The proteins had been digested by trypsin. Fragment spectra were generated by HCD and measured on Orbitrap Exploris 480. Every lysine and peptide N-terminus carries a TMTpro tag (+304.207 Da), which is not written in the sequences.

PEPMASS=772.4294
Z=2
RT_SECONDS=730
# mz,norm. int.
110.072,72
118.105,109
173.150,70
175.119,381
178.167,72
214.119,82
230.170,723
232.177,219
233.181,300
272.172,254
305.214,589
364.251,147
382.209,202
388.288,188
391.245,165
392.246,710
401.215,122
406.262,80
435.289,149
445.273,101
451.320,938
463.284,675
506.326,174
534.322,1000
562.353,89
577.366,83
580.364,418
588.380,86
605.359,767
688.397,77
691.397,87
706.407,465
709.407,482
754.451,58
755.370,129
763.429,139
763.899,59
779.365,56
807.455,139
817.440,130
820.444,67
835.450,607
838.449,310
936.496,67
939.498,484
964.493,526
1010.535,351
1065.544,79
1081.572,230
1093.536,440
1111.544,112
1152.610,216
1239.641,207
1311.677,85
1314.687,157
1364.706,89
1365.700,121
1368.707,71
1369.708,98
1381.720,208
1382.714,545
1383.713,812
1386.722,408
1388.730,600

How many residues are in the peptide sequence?
The peptide has 9 residues.

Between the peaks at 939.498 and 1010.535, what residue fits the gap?
Measured gap 71.037 versus residue mass 71.037: a match to alanine (A).

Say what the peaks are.
214.119: internal-AAA
305.214: tag ion
364.251: a1
392.246: b1
435.289: a2
445.273: b2-H2O
451.320: y1
463.284: b2
506.326: a3
534.322: b3
562.353: y2-H2O
577.366: a4
580.364: y2
605.359: b4
688.397: b5-H2O
691.397: y3-H2O
706.407: b5
709.407: y3
763.429: precursor-H2O++
807.455: a6
817.440: b6-H2O
820.444: y4-H2O
835.450: b6
838.449: y4
936.496: a7
939.498: y5
964.493: b7
1010.535: y6
1065.544: a8
1081.572: y7
1093.536: b8
1152.610: y8

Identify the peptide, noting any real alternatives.
SAAATEEEK
Estimated confidence: very high

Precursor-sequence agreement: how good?
The calculated m/z is 772.4266, so the error is +3.6 ppm.

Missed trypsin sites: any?
None were missed.